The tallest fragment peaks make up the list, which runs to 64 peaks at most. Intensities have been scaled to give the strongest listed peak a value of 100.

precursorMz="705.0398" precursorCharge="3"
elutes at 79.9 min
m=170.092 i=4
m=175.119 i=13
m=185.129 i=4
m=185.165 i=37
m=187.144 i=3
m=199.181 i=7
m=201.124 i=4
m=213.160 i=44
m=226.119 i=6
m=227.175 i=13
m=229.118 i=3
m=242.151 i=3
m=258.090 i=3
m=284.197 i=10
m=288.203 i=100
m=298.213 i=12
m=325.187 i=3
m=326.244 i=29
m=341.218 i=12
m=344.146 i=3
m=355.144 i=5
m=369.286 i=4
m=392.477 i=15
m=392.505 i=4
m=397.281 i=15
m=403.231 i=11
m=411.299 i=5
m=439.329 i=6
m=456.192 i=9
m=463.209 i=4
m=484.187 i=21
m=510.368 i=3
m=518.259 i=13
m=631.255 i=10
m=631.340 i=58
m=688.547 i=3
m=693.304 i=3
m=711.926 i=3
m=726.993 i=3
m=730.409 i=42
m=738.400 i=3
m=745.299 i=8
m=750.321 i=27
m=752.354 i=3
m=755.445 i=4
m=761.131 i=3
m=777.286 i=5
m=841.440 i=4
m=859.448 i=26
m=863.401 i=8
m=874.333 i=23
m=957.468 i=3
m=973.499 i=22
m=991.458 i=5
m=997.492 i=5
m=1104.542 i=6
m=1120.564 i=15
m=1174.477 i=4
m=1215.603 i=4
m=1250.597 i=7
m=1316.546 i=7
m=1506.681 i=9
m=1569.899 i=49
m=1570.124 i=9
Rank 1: LVLLAPPC[Carbamidomethyl]EFNEVLDDIR
How sure: 99%
Modifications: carbamidomethylation on C8
Elemental formula: C95H153N23O29S
Calculated mass: 2112.0925 Da
Precursor mass error: +2.4 ppm
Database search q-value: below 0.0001
Protein match: F-actin-capping protein subunit alpha (G4LVU9)
Protein's organism: Schistosoma mansoni
Neutral mass: 2112.098 Da
Order not shown by the fragments: L1-V2, P7-E9
Labelled peaks: 288.203 y_2+, 631.340 y_5+, 213.160 b_2+, 730.409 y_6+, 185.165 a_2+, 326.244 b_3+, 859.448 y_7+, 973.499 y_8+, 484.187 internal PPC[Carbamidomethyl]E, 397.281 internal VLLA, 1120.564 y_9+, 227.175 internal LL, 518.259 y_4+, 175.119 y_1+, 298.213 internal LLA, 403.231 y_3+, 631.255 internal PPC[Carbamidomethyl]EF, 1506.681 y_12+, 745.299 internal PPC[Carbamidomethyl]EFN, 199.181 internal LL-CO, 439.329 b_4+, 777.286 internal PC[Carbamidomethyl]EFNE, 355.144 internal PPC[Carbamidomethyl], 841.440 y_7-H2O+, 185.129 internal LA, 201.124 internal EV-CO, 258.090 internal PC[Carbamidomethyl], 510.368 b_5+, 229.118 internal EV, 344.146 internal LDD
Probable second peptide in the scan: NMPQVLNTLLQLGTEC[Carbamidomethyl]QR, 3+, precursor 705.69. Ions: 463.209 y_3+, 750.321 y_6+, 863.401 y_7+, 991.458 y_8+, 1104.542 y_9+

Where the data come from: Sample origin: Schistosoma mansoni. Recorded for this sample: material: esophageal fragment; time: adult, 45 days after mouse infection. Digestion enzyme: trypsin.